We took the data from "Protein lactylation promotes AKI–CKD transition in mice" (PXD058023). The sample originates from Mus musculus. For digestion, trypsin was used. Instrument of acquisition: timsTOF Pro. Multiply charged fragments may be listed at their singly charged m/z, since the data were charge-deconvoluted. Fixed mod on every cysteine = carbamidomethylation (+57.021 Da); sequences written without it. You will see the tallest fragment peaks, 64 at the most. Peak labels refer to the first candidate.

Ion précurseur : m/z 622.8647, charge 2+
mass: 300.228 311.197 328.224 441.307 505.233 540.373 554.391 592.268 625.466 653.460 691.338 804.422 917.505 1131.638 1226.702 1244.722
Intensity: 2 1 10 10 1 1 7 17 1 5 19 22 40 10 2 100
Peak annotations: [(505.233, "y4+"), (592.268, "y5+ +S"), (691.338, "y6+ +V"), (804.422, "y7+ +L"), (917.505, "y8+ +L"), (1131.638, "y9+ +K[hydroxyisobutyryl]"), (328.224, "b2+ +IK[hydroxyisobutyryl]"), (441.307, "b3+ +L"), (554.391, "b4+ +L"), (653.460, "b5+ +V"), (311.197, "b2-NH3+"), (300.228, "a2+"), (625.466, "a5+"), (1244.722, "precursor+"), (540.373, "K[hydroxyisobutyryl]LLV internal")]
Possible sequences:
  IK[hydroxyisobutyryl]LLVSENSR [good, 90%]
Elemental formula: C54H97N15O18; Precursor error: +1.0 ppm; Backbone bonds with an ion: 6 of 9; Neutral mass: 1243.715 Da; Stretches of unproven order: E7-R10